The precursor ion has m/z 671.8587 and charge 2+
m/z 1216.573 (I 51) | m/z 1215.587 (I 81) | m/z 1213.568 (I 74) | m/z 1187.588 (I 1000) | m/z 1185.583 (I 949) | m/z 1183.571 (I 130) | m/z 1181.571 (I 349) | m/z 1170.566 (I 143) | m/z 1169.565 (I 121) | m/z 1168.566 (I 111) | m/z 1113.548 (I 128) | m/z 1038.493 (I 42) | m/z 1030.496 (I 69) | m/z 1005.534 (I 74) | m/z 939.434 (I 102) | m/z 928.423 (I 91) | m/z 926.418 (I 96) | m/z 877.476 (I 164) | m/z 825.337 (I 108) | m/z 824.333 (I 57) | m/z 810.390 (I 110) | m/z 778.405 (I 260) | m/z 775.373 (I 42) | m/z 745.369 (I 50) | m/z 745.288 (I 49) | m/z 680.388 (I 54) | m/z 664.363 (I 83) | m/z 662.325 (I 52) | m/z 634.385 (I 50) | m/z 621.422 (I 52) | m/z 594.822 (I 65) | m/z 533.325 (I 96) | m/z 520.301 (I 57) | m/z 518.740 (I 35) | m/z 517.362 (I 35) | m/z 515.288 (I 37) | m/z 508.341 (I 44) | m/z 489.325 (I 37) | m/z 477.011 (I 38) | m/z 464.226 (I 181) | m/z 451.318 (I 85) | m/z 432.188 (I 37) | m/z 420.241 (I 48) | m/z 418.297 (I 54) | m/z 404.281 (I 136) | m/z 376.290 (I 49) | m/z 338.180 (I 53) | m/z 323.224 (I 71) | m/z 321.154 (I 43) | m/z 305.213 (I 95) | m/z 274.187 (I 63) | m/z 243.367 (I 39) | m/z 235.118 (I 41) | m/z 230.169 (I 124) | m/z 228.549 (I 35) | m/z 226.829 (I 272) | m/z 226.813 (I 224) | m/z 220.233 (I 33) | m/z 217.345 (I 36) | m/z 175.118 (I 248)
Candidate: [+304.2071]-VEMNVQYR
Assignment confidence: high
Modifications: a TMTpro tag on the N-terminus; Chemical formula: C52[13C]7H96N14[15N]2O17S; Calculated monoisotopic mass: 1341.7036 Da; Intensity explained: 22%; Cleavages seen: 7 of 7; Measured neutral mass: 1341.703 Da; Order not fixed by the main ion series: none
Peak annotations: 778.405 -> b4, 175.118 -> y1, 877.476 -> b5, 404.281 -> b1, 810.390 -> y6, 939.434 -> y7, 533.325 -> b2, 305.213 -> tag ion, 664.363 -> b3, 1005.534 -> b6, 338.180 -> y2, 662.325 -> y5-NH3, 376.290 -> a1, 321.154 -> y2-NH3

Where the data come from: Proteins were digested with trypsin. These spectra were measured on Orbitrap Fusion Lumos.